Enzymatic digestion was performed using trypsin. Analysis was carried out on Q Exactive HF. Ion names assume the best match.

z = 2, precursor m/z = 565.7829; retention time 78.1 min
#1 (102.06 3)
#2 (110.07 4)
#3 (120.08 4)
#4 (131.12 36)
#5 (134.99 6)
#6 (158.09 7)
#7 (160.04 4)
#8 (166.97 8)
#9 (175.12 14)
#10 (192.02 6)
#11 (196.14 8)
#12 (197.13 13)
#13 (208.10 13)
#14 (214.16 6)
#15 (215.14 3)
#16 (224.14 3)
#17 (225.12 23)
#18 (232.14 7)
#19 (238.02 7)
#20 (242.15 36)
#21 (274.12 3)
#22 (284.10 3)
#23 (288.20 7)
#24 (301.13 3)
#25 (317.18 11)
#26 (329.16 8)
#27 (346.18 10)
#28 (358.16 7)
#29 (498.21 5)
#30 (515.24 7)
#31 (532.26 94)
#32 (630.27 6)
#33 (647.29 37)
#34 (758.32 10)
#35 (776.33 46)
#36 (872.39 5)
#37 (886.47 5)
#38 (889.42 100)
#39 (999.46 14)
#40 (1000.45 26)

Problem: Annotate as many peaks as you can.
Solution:
y1: 175.12
y2: 232.14
y3: 346.18
y4: 532.26
y5: 647.29
y6: 776.33
y7: 889.42
b2: 242.15
y1-NH3: 158.09
y3-NH3: 329.16
y4-NH3: 515.24
y5-NH3: 630.27
y6-H2O: 758.32
y7-NH3: 872.39
y8-H2O: 999.46
y8-NH3: 1000.45
b2-H2O: 224.14
b2-NH3: 225.12
a2: 214.16
internal WN: 301.13
internal LED: 358.16
imm E: 102.06

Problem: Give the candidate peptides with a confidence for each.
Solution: IQLEDWNGR
Match probability: 99%

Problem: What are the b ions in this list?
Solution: b2.